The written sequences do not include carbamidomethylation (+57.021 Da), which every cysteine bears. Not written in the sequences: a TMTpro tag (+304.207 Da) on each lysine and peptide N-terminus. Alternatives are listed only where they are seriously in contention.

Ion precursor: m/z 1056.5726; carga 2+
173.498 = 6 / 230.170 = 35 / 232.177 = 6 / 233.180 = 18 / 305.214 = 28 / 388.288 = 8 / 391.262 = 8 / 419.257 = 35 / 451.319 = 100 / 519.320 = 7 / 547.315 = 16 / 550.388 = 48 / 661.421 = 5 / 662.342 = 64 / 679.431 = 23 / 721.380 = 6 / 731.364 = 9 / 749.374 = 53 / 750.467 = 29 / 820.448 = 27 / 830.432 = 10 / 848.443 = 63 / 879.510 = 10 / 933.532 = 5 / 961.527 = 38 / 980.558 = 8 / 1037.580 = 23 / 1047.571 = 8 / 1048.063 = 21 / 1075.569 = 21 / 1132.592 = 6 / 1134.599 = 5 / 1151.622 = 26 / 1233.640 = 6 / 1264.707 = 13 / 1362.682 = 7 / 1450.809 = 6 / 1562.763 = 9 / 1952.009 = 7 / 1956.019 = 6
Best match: NQDSVINGTEAEVK - confident
Formula: C77[13C]14H152N20[15N]4O32 | Mass error: -2.3 ppm | Matched intensity: 90% | Bond coverage: 13 of 13 | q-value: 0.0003
Peak annotations: 451.32 (y1); 662.34 (b3); 848.44 (b5); 749.37 (b4); 550.39 (y2); 961.53 (b6); 419.26 (b1); 750.47 (y4); 305.21 (tag ion); 820.45 (a5); 1151.62 (y8); 679.43 (y3); 1037.58 (y7); 1075.57 (b7); 1048.06 (precursor-17^2); 547.32 (b2); 1264.71 (y9); 830.43 (b5-18); 879.51 (y5); 731.36 (b4-18); 1562.76 (b12); 1047.57 (precursor-18^2); 391.26 (a1); 980.56 (y6); 1362.68 (b10); 519.32 (a2); 1450.81 (y11); 721.38 (a4); 1132.59 (b8); 1233.64 (b9); 933.53 (a6); 1134.60 (y8-17); 661.42 (y3-18)

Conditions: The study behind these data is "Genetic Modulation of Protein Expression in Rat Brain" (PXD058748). The analysed material came from Rattus norvegicus. Conditions of this sample: material: whole brain. Digestion of the proteins employed trypsin. Acquired on Orbitrap Fusion with HCD.